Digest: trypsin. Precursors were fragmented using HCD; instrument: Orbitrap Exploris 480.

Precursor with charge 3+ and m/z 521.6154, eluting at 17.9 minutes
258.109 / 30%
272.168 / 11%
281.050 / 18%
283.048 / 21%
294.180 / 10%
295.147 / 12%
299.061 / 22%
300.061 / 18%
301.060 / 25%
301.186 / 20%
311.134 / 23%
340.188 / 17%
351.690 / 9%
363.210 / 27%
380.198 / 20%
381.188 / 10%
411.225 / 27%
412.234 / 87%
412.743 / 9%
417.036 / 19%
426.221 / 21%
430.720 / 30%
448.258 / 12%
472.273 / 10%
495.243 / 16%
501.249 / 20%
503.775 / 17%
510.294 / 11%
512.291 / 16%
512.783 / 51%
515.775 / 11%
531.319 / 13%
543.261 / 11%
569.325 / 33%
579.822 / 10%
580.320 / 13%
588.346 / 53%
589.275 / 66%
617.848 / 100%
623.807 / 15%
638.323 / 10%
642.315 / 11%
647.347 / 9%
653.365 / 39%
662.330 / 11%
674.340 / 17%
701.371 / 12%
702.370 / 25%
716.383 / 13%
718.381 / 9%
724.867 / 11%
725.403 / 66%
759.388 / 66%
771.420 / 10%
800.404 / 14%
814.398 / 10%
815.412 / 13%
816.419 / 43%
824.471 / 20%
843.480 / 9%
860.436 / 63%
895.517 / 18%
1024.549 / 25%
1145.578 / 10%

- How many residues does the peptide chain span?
  15 residues in total.

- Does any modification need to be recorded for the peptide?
  Negative.

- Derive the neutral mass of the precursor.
  Neutral mass: 1561.824 Da; formula: (m/z − 1.00728) × 3.

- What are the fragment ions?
  b2 258.109, b3-18 311.134, int. PIE 340.188, y7^2 363.210, int. APIE 411.225, y12^3 412.234, y8^2 412.743, y9^2 448.258, y10-18^2 503.775, int. PIEAV 510.294, y10^2 512.783, y5 531.319, y11^2 569.325, y6 588.346, y12^2 617.848, b13^2 638.323, int. PIEAVH 647.347, y13^2 653.365, y7 725.403, y8 824.471, y9 895.517, y10 1024.549

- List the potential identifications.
  EQAPIEAVHGGSVLR
Probability correct: 99%
Likely also present: M[Oxidation]ATTDGLTGLYNHR, charge 3, m/z 522.58; its peaks: y3 426.221, y5 702.370, y6 759.388, y7 860.436